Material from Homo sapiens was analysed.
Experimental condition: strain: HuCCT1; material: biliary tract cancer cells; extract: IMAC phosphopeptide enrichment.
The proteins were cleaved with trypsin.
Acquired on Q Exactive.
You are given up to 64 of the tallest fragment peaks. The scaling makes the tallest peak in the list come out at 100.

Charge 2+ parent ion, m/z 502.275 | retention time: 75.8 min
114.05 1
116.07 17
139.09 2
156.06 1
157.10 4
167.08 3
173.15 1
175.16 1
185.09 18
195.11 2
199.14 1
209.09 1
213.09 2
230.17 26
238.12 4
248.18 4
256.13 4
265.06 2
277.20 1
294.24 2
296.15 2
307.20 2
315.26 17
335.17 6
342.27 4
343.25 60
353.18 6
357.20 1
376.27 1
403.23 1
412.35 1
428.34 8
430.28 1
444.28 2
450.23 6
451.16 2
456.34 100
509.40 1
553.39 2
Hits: {"[+229.1629]-LLPPAS[+79.9663]P": "favoured", "[+229.1629]-LIPPAS[+79.9663]P": "outside chance", "[+229.1629]-ILPPAS[+79.9663]P": "outside chance"}
Annotated peaks (best match): y1 at 116.07 | y2-H3PO4 at 185.09 | int(PP) at 195.11 | intact tag at 230.17 | y3-H3PO4 at 256.13 | y2-H2O at 265.06 | a1 at 315.26 | b1 at 343.25 | y4-H3PO4 at 353.18 | a2 at 428.34 | y5-H3PO4 at 450.23 | y4 at 451.16 | b2 at 456.34 | b3 at 553.39